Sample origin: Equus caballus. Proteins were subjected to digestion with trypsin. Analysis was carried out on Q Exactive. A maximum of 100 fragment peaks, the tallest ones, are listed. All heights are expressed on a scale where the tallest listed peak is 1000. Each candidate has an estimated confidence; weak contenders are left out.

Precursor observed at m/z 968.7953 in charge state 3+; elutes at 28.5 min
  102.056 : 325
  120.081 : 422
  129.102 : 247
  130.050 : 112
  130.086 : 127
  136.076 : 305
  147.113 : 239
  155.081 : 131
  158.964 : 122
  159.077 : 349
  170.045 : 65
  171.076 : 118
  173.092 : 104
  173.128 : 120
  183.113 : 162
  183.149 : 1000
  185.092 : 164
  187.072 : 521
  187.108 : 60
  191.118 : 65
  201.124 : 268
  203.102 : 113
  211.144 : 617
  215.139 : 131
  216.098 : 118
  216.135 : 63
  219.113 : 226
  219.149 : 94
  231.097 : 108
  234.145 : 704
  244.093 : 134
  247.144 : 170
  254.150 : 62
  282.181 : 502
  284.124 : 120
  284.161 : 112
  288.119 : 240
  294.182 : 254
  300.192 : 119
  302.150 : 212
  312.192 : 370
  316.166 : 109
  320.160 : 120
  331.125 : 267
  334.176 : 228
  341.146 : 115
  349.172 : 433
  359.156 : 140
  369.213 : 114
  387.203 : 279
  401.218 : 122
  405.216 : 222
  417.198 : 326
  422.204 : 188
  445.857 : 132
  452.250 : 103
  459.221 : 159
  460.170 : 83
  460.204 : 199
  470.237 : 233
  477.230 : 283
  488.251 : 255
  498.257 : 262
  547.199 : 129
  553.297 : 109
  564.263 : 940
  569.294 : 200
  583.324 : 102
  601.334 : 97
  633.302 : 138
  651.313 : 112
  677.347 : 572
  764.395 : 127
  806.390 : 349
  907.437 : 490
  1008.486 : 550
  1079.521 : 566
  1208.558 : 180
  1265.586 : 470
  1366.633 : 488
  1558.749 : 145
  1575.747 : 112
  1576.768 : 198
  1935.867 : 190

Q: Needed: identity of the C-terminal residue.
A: K, that is, lysine.

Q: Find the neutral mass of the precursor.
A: 2903.364 Da; that is (m/z − 1.00728) times 3.

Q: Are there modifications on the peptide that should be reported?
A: No.

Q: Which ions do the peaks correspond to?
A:
m/z 183.149: internal PL-28
m/z 564.263: y5
m/z 234.145: y2
m/z 211.144: internal PL
m/z 677.347: y6
m/z 1079.521: y10
m/z 1008.486: y9
m/z 187.072: internal GE
m/z 282.181: b3-18
m/z 907.437: y8
m/z 1366.633: y13
m/z 1265.586: y12
m/z 349.172: y3
m/z 120.081: imm(F)
m/z 312.192: internal PLT
m/z 159.077: internal TG
m/z 806.390: y7
m/z 102.056: imm(E)
m/z 136.076: imm(Y)
m/z 477.230: y4
m/z 201.124: b2
m/z 331.125: internal SQD
m/z 498.257: internal PLTGE
m/z 294.182: internal PLT-18
m/z 129.102: y1-18
m/z 288.119: internal TGE
m/z 147.113: y1
m/z 334.176: internal SVF
m/z 219.113: internal FA
m/z 405.216: internal SVFA
m/z 302.150: internal FAT-18
m/z 569.294: internal PLTGEA
m/z 460.204: y4-17
m/z 1576.768: y15
m/z 1208.558: y11
m/z 247.144: internal VF
m/z 185.092: internal TT-18
m/z 183.113: b2-18
m/z 459.221: y4-18
m/z 1558.749: y15-18
m/z 359.156: internal TGEA
m/z 633.302: y12^2
m/z 244.093: internal QD
m/z 155.081: internal AT-18
m/z 215.139: internal LT
m/z 764.395: b7-18
m/z 130.086: y1-17
m/z 320.160: internal FAT
m/z 173.128: a2
m/z 284.124: internal GEP
m/z 300.192: b3
m/z 216.098: internal SQ
m/z 369.213: internal PLTG
m/z 203.102: internal TT
m/z 316.166: internal SVF-18
m/z 231.097: internal TE
m/z 173.092: internal AT
m/z 601.334: b6-18
m/z 219.149: internal VF-28
m/z 191.118: internal FA-28
m/z 216.135: y2-18
m/z 187.108: internal SV

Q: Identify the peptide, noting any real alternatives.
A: ISVFATYSSGEGEPLTGEATTELSQDSK 99%